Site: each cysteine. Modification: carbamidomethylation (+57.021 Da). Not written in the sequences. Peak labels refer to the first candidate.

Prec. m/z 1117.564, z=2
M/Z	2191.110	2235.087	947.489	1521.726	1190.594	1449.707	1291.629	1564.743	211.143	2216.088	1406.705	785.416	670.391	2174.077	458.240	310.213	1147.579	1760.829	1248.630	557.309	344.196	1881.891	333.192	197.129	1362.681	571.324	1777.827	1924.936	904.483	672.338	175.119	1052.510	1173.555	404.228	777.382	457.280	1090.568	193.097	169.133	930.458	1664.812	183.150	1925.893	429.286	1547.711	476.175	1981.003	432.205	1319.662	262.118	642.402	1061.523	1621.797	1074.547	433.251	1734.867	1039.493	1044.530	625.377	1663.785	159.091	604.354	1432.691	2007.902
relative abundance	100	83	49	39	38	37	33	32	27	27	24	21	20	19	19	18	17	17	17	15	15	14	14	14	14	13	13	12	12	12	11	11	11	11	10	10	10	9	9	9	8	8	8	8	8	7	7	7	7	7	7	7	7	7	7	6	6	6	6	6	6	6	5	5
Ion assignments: 947.489 (y8); 1190.594 (y10); 1449.707 (y13); 1291.629 (y11); 1564.743 (y14); 211.143 (b2); 785.416 (b7); 670.391 (b6); 458.240 (internal PVFN); 310.213 (b3); 1760.829 (y16-NH3); 557.309 (internal PVFNV); 344.196 (internal PVF); 197.129 (internal PV); 1362.681 (y12); 571.324 (b5); 1777.827 (y16); 1924.936 (y17); 672.338 (internal PVFNVD); 175.119 (y1); 1052.510 (y19-NH3++); 1173.555 (y10-NH3); 777.382 (y6); 457.280 (b4); 169.133 (internal PV-CO); 930.458 (y8-NH3); 183.150 (a2); 429.286 (a4); 1547.711 (y14-NH3); 262.118 (internal FN); 433.251 (y3); 1044.530 (b10); 1663.785 (y15); 159.091 (immonium W); 1432.691 (y13-NH3)
Possible sequences:
1. IPVFNVDSATGWGLTNESK(+43.01)R	probable
Modified residues: carbamylation on K19; Chemical formula: C98H152N28O32; Intensity explained: 52%; Bond coverage: 13 of 19; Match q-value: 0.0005; Protein match: Nitrous-oxide reductase (nosZ, Q9HYL2)

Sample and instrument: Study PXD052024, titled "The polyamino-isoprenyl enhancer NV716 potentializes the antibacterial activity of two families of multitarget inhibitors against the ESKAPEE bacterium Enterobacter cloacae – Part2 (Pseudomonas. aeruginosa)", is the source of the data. The sample under study is from Pseudomonas aeruginosa BWHPSA046. Experimental condition: strain: PAO1; material: total cell lysate; extract: streptavidin enrichment of desthiobiotin-clicked proteins. Peptides were generated by digestion with trypsin. Instrument: Q Exactive Plus. Note that fragments of known charge are reported as if singly charged.